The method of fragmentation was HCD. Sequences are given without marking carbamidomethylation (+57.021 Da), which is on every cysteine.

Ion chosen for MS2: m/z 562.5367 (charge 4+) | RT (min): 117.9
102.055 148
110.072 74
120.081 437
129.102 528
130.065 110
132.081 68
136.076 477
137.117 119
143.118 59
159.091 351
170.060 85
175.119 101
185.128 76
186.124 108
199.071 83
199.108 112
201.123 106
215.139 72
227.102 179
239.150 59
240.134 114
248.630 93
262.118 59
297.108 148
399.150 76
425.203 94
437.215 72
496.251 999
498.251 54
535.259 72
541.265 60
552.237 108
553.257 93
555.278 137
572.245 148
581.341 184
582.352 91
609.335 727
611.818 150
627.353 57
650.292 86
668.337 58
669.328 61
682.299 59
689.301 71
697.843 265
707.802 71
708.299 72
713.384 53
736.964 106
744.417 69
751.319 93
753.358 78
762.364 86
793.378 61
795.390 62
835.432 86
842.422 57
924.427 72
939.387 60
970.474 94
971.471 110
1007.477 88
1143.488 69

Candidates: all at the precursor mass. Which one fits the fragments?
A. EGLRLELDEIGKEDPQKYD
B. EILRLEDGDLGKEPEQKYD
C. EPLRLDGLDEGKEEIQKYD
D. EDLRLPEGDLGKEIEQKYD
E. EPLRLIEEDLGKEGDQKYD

The answer is D, EDLRLPEGDLGKEIEQKYD. Matched b and y ions stand at 3 for A, 4 for B, 8 for C, 12 for D and 4 for E.

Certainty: secure, 99%
Explained peaks: 496.251 is b4-H2O, 609.335 is b5-H2O, 136.076 is immonium Y, 697.843 is y12++, 227.102 is internal-PE, 611.818 is y10++, 297.108 is y2, 102.055 is a1, 555.278 is y9++, 199.108 is internal-PE-CO, 186.124 is internal-GK, 425.203 is y3, 248.630 is b4-H2O++, 553.257 is y4, 1007.477 is b9-H2O, 835.432 is b7-H2O, 762.364 is y13++, 753.358 is y13-H2O++, 399.150 is internal-PEGD, 535.259 is y4-H2O, 924.427 is y7, 795.390 is y6, 669.328 is y11++, 682.299 is y5, 627.353 is b5